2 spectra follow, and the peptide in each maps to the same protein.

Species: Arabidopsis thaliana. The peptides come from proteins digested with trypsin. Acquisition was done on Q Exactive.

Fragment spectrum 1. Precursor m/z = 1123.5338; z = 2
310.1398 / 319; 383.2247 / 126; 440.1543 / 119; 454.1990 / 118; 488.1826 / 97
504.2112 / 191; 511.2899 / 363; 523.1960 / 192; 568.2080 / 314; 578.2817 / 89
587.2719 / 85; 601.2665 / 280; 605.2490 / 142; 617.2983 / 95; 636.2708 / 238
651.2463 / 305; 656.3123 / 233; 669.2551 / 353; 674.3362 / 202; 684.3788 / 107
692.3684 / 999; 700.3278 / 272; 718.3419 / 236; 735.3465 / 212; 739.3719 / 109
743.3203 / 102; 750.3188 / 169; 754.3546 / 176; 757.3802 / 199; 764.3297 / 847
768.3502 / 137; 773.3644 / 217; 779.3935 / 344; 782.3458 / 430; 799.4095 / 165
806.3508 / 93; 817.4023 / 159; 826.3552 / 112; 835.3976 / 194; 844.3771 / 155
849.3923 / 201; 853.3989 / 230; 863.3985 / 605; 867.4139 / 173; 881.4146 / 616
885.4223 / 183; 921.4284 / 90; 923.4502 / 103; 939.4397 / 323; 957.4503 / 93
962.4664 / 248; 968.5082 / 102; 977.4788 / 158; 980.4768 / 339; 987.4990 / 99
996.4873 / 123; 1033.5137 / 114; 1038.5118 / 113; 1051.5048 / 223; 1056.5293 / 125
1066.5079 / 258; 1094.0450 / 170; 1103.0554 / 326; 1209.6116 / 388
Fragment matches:
- y2, 310.1398
- b5-CH4SO, 504.2112
- int. PATLQ, 511.2899
- b5, 568.2080
- y5-NH3, 578.2817
- b6-H2O, 651.2463
- b6, 669.2551
- y6, 692.3684
- b7-CH4SO, 718.3419
- b7-H2O, 764.3297
- y7, 779.3935
- b7, 782.3458
- b8-H2O, 863.3985
- b8, 881.4146
- b9-H2O, 962.4664
- b9, 980.4768
- b10, 1051.5048
- y10, 1066.5079
Possible sequences:
  GAM(ox)EYTIVVAETADSPATLQY: 99%

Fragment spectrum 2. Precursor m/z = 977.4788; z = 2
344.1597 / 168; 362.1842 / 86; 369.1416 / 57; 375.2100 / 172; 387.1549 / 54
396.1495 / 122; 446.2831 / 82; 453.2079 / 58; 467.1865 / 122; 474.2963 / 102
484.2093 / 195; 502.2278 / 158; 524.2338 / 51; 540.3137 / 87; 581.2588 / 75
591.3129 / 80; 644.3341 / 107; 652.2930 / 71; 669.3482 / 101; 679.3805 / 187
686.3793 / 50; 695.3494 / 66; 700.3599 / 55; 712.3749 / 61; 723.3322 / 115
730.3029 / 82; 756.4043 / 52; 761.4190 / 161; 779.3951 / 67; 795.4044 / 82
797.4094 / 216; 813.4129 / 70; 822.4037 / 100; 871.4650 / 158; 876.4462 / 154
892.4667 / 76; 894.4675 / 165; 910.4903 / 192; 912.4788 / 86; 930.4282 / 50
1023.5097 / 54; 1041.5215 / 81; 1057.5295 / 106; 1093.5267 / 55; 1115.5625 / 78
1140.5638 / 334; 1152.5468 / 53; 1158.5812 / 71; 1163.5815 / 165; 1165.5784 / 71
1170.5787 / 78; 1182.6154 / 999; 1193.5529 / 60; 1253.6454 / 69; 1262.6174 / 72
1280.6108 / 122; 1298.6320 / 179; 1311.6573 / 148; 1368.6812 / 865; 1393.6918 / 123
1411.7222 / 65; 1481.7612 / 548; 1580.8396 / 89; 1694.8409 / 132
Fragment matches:
- b3, 344.1597
- int. EEQ-H2O, 369.1416
- int. EEQ, 387.1549
- b5-H2O, 484.2093
- b5, 502.2278
- b6-H2O, 581.2588
- int. PLTVEE, 669.3482
- b7-NH3, 695.3494
- b7, 712.3749
- b8-H2O, 795.4044
- b8, 813.4129
- b9-H2O, 894.4675
- b9, 912.4788
- b10-H2O, 1023.5097
- b10, 1041.5215
- b11-H2O, 1152.5468
- b11, 1170.5787
- b12-H2O, 1280.6108
- b12, 1298.6320
- b13-H2O, 1393.6918
- b13, 1411.7222
Possible sequences:
  QSQSAPLTVEEQIM(ox)TIY: 99%

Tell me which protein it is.
ATP synthase subunit alpha, chloroplastic (atpA, P56757).

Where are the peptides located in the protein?
GAMEYTIVVAETADSPATLQY (217-237), QSQSAPLTVEEQIMTIY (423-439).

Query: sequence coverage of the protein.
7% of the protein: 38 of 507 residues.